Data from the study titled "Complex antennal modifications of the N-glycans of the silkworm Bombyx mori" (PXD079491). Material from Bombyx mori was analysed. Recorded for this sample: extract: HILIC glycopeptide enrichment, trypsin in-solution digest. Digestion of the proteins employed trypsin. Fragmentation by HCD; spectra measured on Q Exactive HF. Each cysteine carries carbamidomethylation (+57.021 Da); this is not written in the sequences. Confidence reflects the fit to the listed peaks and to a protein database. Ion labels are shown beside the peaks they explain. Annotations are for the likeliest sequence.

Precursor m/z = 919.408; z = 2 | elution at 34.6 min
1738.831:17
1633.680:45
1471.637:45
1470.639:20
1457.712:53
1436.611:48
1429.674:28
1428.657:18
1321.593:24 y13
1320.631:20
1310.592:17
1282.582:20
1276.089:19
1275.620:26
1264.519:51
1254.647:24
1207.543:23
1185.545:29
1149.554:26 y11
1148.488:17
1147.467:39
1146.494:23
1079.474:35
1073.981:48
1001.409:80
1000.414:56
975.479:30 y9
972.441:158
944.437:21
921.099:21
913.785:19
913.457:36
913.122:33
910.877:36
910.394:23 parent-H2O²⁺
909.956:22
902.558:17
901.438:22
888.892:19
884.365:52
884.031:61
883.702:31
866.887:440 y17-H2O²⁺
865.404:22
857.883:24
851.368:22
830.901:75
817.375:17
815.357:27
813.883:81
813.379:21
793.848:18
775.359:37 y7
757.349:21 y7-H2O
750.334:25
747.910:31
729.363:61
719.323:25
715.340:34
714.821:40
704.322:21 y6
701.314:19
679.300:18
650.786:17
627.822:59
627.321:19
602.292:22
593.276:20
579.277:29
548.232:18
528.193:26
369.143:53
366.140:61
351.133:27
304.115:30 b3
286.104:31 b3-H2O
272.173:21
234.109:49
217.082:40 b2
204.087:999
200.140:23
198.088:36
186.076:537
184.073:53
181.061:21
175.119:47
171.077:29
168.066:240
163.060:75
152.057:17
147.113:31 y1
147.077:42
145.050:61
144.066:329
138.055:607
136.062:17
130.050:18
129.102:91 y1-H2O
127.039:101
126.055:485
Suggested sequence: SESVNGDSSTVAEQNGEK [fairly confident, 90%]
Chemical formula: C71H116N22O35
Theoretical neutral mass: 1836.7973 Da
Explained intensity: 12%
From protein: Vitellogenin (101743923, A0A8R1WFL2)
Protein's organism: Bombyx mori
Observed mass: 1836.801 Da
Stretches of unproven order: S1-E2, V4-N5, G6-D7, T10-V11, E13-E17